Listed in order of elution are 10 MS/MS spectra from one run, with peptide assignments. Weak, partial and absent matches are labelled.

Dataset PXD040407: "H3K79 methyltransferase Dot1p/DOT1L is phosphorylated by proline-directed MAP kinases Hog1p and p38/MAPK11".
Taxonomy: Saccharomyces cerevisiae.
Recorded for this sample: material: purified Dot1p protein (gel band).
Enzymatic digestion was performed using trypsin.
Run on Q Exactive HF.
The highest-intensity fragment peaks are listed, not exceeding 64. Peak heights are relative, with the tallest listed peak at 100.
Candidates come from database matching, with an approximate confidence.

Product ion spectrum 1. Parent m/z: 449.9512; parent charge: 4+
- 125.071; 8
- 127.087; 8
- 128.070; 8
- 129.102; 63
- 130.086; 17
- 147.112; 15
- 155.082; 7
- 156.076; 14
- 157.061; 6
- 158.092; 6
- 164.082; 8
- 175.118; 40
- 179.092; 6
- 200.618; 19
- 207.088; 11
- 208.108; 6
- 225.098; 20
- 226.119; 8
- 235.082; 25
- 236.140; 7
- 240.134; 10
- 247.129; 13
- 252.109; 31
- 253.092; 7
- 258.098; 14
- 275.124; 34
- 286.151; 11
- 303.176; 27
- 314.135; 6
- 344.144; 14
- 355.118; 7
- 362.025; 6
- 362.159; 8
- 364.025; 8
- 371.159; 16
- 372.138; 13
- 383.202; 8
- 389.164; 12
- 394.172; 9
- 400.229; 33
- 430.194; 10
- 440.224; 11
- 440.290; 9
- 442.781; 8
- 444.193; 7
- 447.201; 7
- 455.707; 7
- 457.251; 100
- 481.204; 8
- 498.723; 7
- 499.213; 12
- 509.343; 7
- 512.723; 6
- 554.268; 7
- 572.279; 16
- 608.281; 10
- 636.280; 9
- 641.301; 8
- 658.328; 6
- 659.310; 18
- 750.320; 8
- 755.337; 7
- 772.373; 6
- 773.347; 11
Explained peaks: 175.118 = y1+, 303.176 = y2+, 400.229 = y3+, 200.618 = y3++, 457.251 = y4+, 572.279 = y5+, 659.310 = y6+, 773.347 = y7+, 455.707 = y8++, 636.280 = y11++, 252.109 = b2+, 389.164 = b3+, 750.320 = b6+, 444.193 = b7++, 512.723 = b8++, 158.092 = y1-NH3+, 286.151 = y2-NH3+, 383.202 = y3-NH3+, 440.224 = y4-NH3+, 641.301 = y6-H2O+, 755.337 = y7-H2O+, 447.201 = y8-NH3++, 235.082 = b2-NH3+, 371.159 = b3-H2O+, 372.138 = b3-NH3+, 127.087 = internal-GP-CO, 155.082 = internal-GP, 207.088 = internal-HS-H2O, 225.098 = internal-HS, 226.119 = internal-PQ, 247.129 = internal-HH-CO, 275.124 = internal-HH, 344.144 = internal-HHS-H2O, 362.159 = internal-HHS, 499.213 = internal-HHHS
Candidate: NHHHSHHHNSN(+0.98)GPQR (99%)
Mods: deamidation on N11
Formula: C72H101N33O23
Protein: RNA-binding protein SRO9 (SRO9, P25567)
Protein positions: 177-191
Organism: Saccharomyces cerevisiae

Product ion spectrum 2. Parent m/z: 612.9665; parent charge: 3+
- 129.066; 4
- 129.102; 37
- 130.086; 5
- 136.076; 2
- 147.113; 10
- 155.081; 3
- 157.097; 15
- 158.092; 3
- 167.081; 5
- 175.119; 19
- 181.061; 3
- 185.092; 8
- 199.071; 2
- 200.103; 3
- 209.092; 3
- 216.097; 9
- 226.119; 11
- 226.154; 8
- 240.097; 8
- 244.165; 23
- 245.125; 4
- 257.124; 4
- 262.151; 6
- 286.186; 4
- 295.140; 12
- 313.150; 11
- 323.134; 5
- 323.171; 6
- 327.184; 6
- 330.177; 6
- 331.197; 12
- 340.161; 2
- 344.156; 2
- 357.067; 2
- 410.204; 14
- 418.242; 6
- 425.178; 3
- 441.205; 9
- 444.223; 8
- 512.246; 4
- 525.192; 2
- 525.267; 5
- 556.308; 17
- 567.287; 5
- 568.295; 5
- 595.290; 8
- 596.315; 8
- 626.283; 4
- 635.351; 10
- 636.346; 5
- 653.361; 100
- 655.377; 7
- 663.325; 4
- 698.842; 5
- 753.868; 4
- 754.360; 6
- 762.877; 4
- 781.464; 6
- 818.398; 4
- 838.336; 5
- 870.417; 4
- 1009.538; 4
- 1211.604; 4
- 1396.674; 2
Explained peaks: 147.113 = y1+, 244.165 = y2+, 331.197 = y3+, 556.308 = y5+, 653.361 = y6+, 327.184 = y6++, 1009.538 = y9+, 1211.604 = y11+, 663.325 = y12++, 1396.674 = y13+, 698.842 = y13++, 762.877 = y14++, 870.417 = y16++, 185.092 = b2+, 313.150 = b3+, 441.205 = b4+, 512.246 = b5+, 626.283 = b6+, 129.102 = y1-H2O+, 130.086 = y1-NH3+, 226.154 = y2-H2O+, 635.351 = y6-H2O+, 753.868 = y14-H2O++, 754.360 = y14-NH3++, 167.081 = b2-H2O+, 295.140 = b3-H2O+, 157.097 = a2+, 200.103 = internal-QA, 216.097 = internal-SQ, 226.119 = internal-PQ, 257.124 = internal-QQ, 323.171 = internal-PPQ, 344.156 = internal-SQQ, 410.204 = internal-PPQS
Candidate: PSQQANSDNNKPPQSPK (99%)
Mods: none
Formula: C75H121N25O29
Protein: Protein SSD1 (SSD1, P24276)
Protein positions: 564-580
Organism: Saccharomyces cerevisiae

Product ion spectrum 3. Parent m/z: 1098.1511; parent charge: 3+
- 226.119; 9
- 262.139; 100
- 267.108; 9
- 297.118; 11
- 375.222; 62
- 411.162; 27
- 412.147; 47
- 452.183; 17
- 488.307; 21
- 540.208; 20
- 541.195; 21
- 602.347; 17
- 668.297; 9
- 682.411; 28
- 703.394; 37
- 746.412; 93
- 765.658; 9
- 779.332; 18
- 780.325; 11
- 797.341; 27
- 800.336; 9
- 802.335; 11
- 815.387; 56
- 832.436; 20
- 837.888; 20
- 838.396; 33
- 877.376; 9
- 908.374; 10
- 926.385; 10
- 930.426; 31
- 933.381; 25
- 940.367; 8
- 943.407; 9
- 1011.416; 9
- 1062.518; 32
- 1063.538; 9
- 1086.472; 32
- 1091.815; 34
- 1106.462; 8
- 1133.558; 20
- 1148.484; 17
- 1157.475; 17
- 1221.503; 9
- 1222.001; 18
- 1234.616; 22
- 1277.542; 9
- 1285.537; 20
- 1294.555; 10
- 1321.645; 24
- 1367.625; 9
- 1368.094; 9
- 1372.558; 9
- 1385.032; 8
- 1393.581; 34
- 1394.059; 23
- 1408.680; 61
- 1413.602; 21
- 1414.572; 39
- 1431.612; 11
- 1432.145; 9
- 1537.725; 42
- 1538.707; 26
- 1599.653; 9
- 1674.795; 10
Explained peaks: 262.139 = y2+, 375.222 = y3+, 488.307 = y4+, 602.347 = y5+, 703.394 = y6+, 832.436 = y7+, 1062.518 = y9+, 1133.558 = y10+, 1234.616 = y11+, 1321.645 = y12+, 1408.680 = y13+, 1537.725 = y14+, 1674.795 = y15+, 837.888 = y15++, 930.426 = y17++, 1367.625 = y25++, 1432.145 = y26++, 943.407 = b8+, 1294.555 = y24-H2O++, 297.118 = b3-NH3+, 411.162 = b4-H2O+, 412.147 = b4-NH3+, 540.208 = b5-H2O+, 541.195 = b5-NH3+, 668.297 = b6-H2O+, 797.341 = b7-NH3+, 926.385 = b8-NH3+, 1414.572 = b13-H2O+, 1599.653 = b15-H2O+, 800.336 = b15-H2O++, 933.381 = b17-H2O++, 1106.462 = b21-H2O++, 1157.475 = b22-NH3++, 1221.503 = b23-H2O++, 1222.001 = b23-NH3++, 1393.581 = b26-H2O++, 1394.059 = b26-NH3++, 1091.815 = prec-H2O+++, 267.108 = internal-HE, 838.396 = y15++ 13C
Candidate: QANDEKQETSN(+0.98)ADGQHESSTATEETNIIDK at M+1 (65%); else QANDEKQETSNADGQHESSTATEETNIIDK at M+2 (20%)
Either deamidation, or the instrument picked a heavier isotope.

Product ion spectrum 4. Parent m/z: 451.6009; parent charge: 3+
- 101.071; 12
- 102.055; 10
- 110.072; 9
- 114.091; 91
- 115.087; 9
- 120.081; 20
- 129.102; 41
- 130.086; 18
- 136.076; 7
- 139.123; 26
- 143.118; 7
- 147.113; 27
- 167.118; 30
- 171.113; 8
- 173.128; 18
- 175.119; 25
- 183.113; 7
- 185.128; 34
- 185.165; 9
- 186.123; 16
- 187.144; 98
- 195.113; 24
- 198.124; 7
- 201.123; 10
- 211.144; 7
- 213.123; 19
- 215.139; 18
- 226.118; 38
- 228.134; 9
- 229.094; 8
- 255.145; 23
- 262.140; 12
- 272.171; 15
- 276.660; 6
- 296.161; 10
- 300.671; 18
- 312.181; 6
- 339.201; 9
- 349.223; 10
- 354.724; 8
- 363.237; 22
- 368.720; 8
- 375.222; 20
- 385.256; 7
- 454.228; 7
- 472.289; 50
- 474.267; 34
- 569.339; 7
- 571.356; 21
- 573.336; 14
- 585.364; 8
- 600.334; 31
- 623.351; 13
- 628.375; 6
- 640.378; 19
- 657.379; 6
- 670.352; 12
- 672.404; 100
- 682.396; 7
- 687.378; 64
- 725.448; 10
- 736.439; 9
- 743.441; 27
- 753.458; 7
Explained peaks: 147.113 = y1+, 262.140 = y2+, 375.222 = y3+, 600.334 = y5+, 300.671 = y5++, 171.113 = b1+, 569.339 = b4+, 640.378 = b5+, 753.458 = b6+, 129.102 = y1-H2O+, 130.086 = y1-NH3+, 276.660 = b4-NH3++, 623.351 = b5-NH3+, 312.181 = b5-NH3++, 736.439 = b6-NH3+, 368.720 = b6-NH3++, 143.118 = a1+, 101.071 = imm Q, 102.055 = imm E
Candidate: (+42.01)-KRIEAIPQIDK (70%); else K(+42.01)RIEAIPQIDK (5%)
The site of the modification is ambiguous.

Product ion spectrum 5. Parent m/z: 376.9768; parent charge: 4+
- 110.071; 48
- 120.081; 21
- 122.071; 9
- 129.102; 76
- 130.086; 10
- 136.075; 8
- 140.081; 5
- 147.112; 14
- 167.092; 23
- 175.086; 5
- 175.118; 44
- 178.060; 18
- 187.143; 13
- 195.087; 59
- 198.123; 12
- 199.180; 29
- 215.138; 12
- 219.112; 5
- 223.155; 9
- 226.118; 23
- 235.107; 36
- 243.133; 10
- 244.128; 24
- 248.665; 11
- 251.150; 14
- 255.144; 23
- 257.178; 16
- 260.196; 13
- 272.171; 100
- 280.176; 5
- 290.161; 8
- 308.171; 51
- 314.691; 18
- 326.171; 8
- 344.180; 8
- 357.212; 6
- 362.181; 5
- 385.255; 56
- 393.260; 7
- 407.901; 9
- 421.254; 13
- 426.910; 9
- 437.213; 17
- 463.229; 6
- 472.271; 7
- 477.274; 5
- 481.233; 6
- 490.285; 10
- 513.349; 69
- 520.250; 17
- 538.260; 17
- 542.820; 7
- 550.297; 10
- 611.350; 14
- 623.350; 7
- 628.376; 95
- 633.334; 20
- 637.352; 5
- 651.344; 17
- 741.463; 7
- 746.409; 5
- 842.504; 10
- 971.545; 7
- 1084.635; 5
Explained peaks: 175.118 = y1+, 272.171 = y2+, 385.255 = y3+, 513.349 = y4+, 257.178 = y4++, 628.376 = y5+, 314.691 = y5++, 741.463 = y6+, 842.504 = y7+, 971.545 = y8+, 1084.635 = y9+, 542.820 = y9++, 611.350 = y10++, 407.901 = y10+++, 426.910 = y11+++, 421.254 = b4+, 255.144 = y2-NH3+, 248.665 = y4-NH3++, 477.274 = y8-H2O++, 199.180 = a2+, 393.260 = a4+, 167.092 = internal-GH-CO, 187.143 = internal-TI-CO, 195.087 = internal-GH, 215.138 = internal-TI, 223.155 = internal-HL-CO, 243.133 = internal-LE, 244.128 = internal-DK, 251.150 = internal-HL, 308.171 = internal-IGH, 326.171 = internal-LET-H2O, 344.180 = internal-LET, 357.212 = internal-IDK, 437.213 = internal-GHLE, 110.071 = imm H
Candidate: IIGHLETIDKIPR (75%)

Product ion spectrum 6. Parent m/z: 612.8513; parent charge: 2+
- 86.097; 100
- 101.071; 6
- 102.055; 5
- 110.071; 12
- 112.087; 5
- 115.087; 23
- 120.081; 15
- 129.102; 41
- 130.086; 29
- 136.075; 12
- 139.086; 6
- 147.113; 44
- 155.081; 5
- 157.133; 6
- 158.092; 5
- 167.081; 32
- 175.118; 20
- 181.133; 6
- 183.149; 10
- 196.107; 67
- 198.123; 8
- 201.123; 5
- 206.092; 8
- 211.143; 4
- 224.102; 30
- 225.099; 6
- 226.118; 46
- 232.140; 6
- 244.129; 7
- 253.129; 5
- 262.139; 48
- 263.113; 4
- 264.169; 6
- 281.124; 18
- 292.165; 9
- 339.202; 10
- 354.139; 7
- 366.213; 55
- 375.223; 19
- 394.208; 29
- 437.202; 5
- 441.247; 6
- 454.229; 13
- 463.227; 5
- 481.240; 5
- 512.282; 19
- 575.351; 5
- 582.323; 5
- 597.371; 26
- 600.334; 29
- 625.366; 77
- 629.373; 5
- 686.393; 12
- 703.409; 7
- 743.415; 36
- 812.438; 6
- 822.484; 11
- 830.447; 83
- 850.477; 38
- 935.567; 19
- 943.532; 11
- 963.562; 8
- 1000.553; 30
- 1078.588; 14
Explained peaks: 147.113 = y1+, 262.139 = y2+, 375.223 = y3+, 600.334 = y5+, 441.247 = b3+, 512.282 = b4+, 625.366 = b5+, 850.477 = b7+, 963.562 = b8+, 1078.588 = b9+, 129.102 = y1-H2O+, 130.086 = y1-NH3+, 244.129 = y2-H2O+, 582.323 = y5-H2O+, 597.371 = a5+, 822.484 = a7+, 935.567 = a8+, 339.202 = internal-IPQ, 454.229 = internal-PQID, 86.097 = imm L/I, 101.071 = imm Q, 102.055 = imm E, 112.087 = imm R-NH3
Candidate: (+42.01)-RIEAIPQIDK (70%)

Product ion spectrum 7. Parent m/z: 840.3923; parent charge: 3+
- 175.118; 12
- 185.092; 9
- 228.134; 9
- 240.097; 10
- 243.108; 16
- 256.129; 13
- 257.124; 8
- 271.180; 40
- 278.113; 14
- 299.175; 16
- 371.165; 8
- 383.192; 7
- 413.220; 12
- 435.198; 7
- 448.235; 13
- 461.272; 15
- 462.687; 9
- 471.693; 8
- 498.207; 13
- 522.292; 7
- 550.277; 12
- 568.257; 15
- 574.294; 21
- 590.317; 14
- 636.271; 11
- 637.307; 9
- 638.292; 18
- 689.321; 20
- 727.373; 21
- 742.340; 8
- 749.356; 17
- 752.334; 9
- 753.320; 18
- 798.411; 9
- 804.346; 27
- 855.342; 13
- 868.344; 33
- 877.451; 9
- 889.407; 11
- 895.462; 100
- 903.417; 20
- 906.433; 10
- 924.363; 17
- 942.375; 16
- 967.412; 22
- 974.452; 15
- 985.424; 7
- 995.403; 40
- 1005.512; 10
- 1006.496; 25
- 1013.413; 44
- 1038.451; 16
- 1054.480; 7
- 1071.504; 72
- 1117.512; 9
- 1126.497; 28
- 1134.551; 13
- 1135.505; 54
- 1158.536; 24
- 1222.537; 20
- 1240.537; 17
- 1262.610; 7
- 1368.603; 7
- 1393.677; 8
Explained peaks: 175.118 = y1+, 638.292 = y5+, 753.320 = y6+, 868.344 = y7+, 967.412 = y8+, 1038.451 = y9+, 1135.505 = y10+, 568.257 = y10++, 1222.537 = y11+, 906.433 = b8+, 574.294 = y5-CH4SO+, 689.321 = y6-CH4SO+, 804.346 = y7-CH4SO+, 903.417 = y8-CH4SO+, 974.452 = y9-CH4SO+, 1071.504 = y10-CH4SO+, 1158.536 = y11-CH4SO+, 742.340 = b7-NH3+, 889.407 = b8-NH3+, 256.129 = internal-SPA, 383.192 = internal-PAVD
Candidate: LTNNSTQFYNISPAVDDSM(+15.99)TQR at M+1 (90%)
Mods: oxidation on M19
Formula: C105H164N30O40S
Protein: GTPase-activating protein BEM2/IPL2 (BEM2, P39960)
Protein positions: 484-505
Organism: Saccharomyces cerevisiae

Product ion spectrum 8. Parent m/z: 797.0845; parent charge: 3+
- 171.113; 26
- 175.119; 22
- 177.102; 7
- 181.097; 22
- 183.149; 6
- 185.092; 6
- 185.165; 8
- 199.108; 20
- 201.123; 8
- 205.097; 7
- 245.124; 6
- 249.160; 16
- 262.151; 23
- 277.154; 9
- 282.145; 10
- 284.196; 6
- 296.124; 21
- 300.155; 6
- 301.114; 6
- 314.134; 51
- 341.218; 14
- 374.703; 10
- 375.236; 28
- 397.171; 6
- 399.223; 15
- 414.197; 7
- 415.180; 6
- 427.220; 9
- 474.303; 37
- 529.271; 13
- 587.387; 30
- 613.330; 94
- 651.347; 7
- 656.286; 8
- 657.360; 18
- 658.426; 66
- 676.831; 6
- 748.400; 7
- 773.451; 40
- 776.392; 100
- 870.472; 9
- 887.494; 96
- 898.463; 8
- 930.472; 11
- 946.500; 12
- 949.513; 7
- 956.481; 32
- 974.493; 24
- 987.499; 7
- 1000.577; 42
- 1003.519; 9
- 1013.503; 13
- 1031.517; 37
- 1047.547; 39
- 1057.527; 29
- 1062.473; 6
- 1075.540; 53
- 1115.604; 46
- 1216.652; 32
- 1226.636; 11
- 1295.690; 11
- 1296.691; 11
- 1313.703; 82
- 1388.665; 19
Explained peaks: 175.119 = y1+, 262.151 = y2+, 375.236 = y3+, 474.303 = y4+, 587.387 = y5+, 658.426 = y6+, 773.451 = y7+, 887.494 = y8+, 1000.577 = y9+, 1115.604 = y10+, 1216.652 = y11+, 1313.703 = y12+, 657.360 = y12++, 613.330 = b5+, 776.392 = b6+, 974.493 = b8+, 1075.540 = b9+, 1388.665 = b12+, 245.124 = y2-NH3+, 870.472 = y8-NH3+, 1295.690 = y12-H2O+, 956.481 = b8-H2O+, 1057.527 = b9-H2O+, 529.271 = b9-H2O++, 185.165 = a2+, 748.400 = a6+, 946.500 = a8+, 1047.547 = a9+, 171.113 = internal-PT-CO, 181.097 = internal-PT-H2O, 199.108 = internal-PT, 201.123 = internal-IS, 282.145 = internal-PTT-H2O, 284.196 = internal-ALV, 296.124 = internal-PTD-H2O, 300.155 = internal-PTT, 301.114 = internal-NDA, 314.134 = internal-PTD, 399.223 = internal-DALV, 414.197 = internal-INDA, 415.180 = internal-TPTD, 427.220 = internal-PTDI, 656.286 = internal-PTDIND, 1296.691 = y12-H2O+ 13C
Candidate: IVREDYPTTPTDINDALVISR at M+1 (99%)
Mods: none
Formula: C104H170N28O36
Protein: Uncharacterized protein JIP4 (JIP4, Q03361)
Protein positions: 168-188
Organism: Saccharomyces cerevisiae

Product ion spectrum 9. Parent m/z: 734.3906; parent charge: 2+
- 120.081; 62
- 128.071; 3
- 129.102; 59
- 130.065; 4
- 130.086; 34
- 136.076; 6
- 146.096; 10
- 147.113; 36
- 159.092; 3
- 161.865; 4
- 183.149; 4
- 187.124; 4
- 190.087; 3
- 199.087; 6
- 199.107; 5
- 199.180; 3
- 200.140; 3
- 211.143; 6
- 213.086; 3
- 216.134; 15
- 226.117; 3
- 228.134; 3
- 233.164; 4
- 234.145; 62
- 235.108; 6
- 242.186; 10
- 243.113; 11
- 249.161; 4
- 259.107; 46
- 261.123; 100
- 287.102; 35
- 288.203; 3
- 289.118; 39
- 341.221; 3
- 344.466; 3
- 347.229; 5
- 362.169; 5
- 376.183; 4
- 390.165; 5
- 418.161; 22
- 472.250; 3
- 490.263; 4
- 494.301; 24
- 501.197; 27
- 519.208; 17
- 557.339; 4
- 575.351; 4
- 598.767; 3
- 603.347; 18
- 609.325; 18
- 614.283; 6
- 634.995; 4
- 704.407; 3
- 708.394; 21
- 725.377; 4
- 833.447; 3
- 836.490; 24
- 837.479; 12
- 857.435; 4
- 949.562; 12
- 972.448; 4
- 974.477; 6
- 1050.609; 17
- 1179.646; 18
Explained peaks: 147.113 = y1+, 234.145 = y2+, 347.229 = y3+, 494.301 = y4+, 609.325 = y5+, 708.394 = y6+, 836.490 = y7+, 949.562 = y8+, 1050.609 = y9+, 289.118 = b2+, 418.161 = b3+, 519.208 = b4+, 974.477 = b8+, 129.102 = y1-H2O+, 130.086 = y1-NH3+, 216.134 = y2-H2O+, 501.197 = b4-H2O+, 614.283 = b5-H2O+, 261.123 = a2+, 390.165 = a3+, 725.377 = prec-H2O++, 242.186 = internal-LK, 362.169 = internal-VDF, 376.183 = internal-DFL, 490.263 = internal-KVDF, 120.081 = imm F
Candidate: (+26.02)-DFETLKVDFLSK (85%)
Mods: an acetaldehyde adduct on the N-terminus
Protein: Glutathione S-transferase class-mu 26 kDa isozyme (P08515)
Protein positions: 114-125
Organism: Schistosoma japonicum

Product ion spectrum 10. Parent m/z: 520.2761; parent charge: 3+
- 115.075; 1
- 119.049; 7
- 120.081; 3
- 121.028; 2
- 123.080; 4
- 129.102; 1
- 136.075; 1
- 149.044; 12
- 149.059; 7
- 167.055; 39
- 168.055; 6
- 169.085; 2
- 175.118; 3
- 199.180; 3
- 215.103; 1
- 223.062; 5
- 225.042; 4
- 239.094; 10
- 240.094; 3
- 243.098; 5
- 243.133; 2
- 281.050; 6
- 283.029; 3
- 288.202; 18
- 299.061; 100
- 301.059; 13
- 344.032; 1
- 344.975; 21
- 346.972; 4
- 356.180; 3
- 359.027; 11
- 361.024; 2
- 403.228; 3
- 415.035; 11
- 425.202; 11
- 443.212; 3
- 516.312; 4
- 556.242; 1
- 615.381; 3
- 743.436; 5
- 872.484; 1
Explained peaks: 175.118 = y1+, 288.202 = y2+, 403.228 = y3+, 516.312 = y4+, 615.381 = y5+, 743.436 = y7+, 872.484 = y8+, 243.098 = b2+, 356.180 = b3+, 443.212 = b4+, 425.202 = b4-H2O+, 556.242 = b5-H2O+, 215.103 = a2+
Candidate: (+42.01)-AEISMLEGAVLDIR (90%)
Mods: acetylation on the N-terminus
Formula: C67H115N17O23S
Protein: Glutathione S-transferase class-mu 26 kDa isozyme (P08515)
Protein positions: 90-103
Organism: Schistosoma japonicum